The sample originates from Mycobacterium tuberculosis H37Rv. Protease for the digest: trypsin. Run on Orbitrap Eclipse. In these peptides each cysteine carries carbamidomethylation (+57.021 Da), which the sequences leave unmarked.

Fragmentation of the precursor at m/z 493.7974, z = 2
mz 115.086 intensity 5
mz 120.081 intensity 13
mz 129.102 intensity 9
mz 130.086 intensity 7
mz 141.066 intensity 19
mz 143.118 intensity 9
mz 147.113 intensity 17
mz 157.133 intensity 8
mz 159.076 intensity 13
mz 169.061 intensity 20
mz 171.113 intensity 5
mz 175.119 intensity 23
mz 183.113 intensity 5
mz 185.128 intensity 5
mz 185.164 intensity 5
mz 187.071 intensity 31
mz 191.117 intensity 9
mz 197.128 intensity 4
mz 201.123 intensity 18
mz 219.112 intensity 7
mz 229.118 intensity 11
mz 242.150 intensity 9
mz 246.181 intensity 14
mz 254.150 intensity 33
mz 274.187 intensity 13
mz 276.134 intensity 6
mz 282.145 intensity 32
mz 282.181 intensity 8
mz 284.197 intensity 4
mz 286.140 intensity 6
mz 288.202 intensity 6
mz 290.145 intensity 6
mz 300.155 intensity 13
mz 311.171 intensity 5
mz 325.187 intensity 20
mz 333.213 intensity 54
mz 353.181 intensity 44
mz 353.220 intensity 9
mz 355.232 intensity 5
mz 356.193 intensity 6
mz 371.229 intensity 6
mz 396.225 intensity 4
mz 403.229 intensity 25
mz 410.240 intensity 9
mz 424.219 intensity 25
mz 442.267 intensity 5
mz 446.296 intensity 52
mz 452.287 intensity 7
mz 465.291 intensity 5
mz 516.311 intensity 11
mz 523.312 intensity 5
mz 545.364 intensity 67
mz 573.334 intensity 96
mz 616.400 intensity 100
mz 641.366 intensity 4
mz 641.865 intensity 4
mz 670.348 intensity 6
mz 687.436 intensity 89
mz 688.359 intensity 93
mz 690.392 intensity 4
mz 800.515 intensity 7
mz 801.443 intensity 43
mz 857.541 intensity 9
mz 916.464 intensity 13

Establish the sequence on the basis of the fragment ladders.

The 2+ precursor ion, m/z 493.7974, has neutral mass 985.580 Da.

y ladder as read from the C-terminus, with water plus a proton (19.018) as the base:
y1 147.113: +128.095 = K
y2 246.181: +99.068 = V
y3 333.213: +87.032 = S
y4 446.296: +113.083 = L/I
y5 545.364: +99.068 = V
y6 616.400: +71.036 = A
y7 687.436: +71.036 = A
y8 800.515: +113.079 = L/I
y9 857.541: +57.026 = G
The gap from the last y ion to the whole peptide (MH+) is 129.05, which corresponds to E

b ladder from the N-terminus, baseline proton = 1.007:
b ion 187.071: +186.064 = tentatively W, or A + D, or E + G, order unknown
b ion 300.155: +113.084 = L/I

Record: peptide EGLAAVISVK, matched; mass 985.581 Da, calculated. The steps do not tell L from I, so the letters chosen there are not shown by the ladders.

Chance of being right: 99%
Fragment annotation: y1 (147.113), y2 (246.181), y3 (333.213), y4 (446.296), y5 (545.364), y6 (616.400), y7 (687.436), y8 (800.515), y9 (857.541), b2 (187.071), b3 (300.155), y1-H2O (129.102), y1-NH3 (130.086), b2-H2O (169.061), b3-H2O (282.145), b4-H2O (353.181), b5-H2O (424.219), a2 (159.076), int(GL-CO) (143.118), int(LA-CO) (157.133), int(GL) (171.113), int(IS-H2O) (183.113), int(LA) (185.128), int(IS) (201.123), int(GLA) (242.150), int(AVI) (284.197), int(LAAV) (355.232), int(AVIS) (371.229)
Probable second peptide in the scan: ADLDGLLDR (2+, m/z 494.26): y1 (175.119), y2 (290.145), y3 (403.229), y4 (516.311), y5 (573.334), y6 (688.359), y7 (801.443)